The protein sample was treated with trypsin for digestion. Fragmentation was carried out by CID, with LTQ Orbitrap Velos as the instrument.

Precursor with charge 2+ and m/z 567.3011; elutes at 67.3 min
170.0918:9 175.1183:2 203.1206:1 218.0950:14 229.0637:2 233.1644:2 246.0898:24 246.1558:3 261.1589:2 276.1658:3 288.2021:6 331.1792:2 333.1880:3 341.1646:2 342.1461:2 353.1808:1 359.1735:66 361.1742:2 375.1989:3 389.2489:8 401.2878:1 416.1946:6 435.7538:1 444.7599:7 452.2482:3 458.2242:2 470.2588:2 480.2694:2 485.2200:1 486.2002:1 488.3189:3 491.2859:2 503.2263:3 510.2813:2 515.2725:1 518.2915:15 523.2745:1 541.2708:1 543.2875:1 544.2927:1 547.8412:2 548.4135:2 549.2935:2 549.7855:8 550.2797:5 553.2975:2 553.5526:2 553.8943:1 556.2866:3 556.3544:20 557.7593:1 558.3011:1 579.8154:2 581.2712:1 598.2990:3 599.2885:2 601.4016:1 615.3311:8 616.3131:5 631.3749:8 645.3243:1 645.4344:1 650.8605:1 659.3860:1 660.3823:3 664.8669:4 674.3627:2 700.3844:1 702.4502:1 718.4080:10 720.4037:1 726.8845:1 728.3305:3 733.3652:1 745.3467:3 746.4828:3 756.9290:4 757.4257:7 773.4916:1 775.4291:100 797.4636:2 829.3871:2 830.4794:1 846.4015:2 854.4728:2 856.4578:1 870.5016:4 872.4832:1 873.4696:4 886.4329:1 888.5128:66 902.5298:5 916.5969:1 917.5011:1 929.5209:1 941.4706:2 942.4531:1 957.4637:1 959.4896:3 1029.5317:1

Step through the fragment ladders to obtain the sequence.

Precursor m/z 567.3011 at 2+ works out to 1132.588 Da neutral mass.

Beginning at water plus a proton (19.018), read the y ions from the C-terminus:
y1 175.1183: +156.1005 = R
y2 288.2021: +113.0838 = L/I
y3 389.2489: +101.0468 = T
y4 518.2915: +129.0426 = E
y5 631.3749: +113.0834 = L/I
y6 718.4080: +87.0331 = S
y7 775.4291: +57.0211 = G
y8 888.5128: +113.0837 = L/I
Step from the last y ion to MH+: 245.08 = a gap that fits M + N (order open)

Take a proton (1.007) as the start and read the b series from the N-terminus:
b2 246.0898: +245.0825 = a gap that fits M + N (order open)
b3 359.1735: +113.0837 = L/I
b4 416.1946: +57.0211 = G
b5 503.2263: +87.0317 = S
b6 616.3131: +113.0868 = L/I
b7 745.3467: +129.0336 = E
b8 846.4015: +101.0548 = T
b9 959.4896: +113.0881 = L/I
From the final b ion to the whole peptide (MH+ minus water): 156.09 = R

What the steps support is [245.0825 Da]LGSLETLR; they leave the rest open. I and L are not distinguished.

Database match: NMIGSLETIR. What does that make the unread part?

245.0825 = NM (calculated 245.083)
Total: 1132.591 Da calculated, 1132.588 Da from the precursor.

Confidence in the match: confident
Peak assignments:
y1: 175.1183
a2: 218.0950
b2-NH3: 229.0637
b2: 246.0898
y2: 288.2021
a3: 331.1792
b3-H2O: 341.1646
b3-NH3: 342.1461
b3: 359.1735
y3: 389.2489
b4: 416.1946
y8-H2O++: 435.7538
y8++: 444.7599
b5-H2O: 485.2200
b5-NH3: 486.2002
b5: 503.2263
y9++: 510.2813
y4: 518.2915
p-H2O++: 558.3011
b6-H2O: 598.2990
b6-NH3: 599.2885
b6: 616.3131
y5: 631.3749
y6: 718.4080
b7-NH3: 728.3305
b7: 745.3467
y7: 775.4291
b8: 846.4015
y8-H2O: 870.5016
y8: 888.5128
b9-H2O: 941.4706
b9-NH3: 942.4531
b9: 959.4896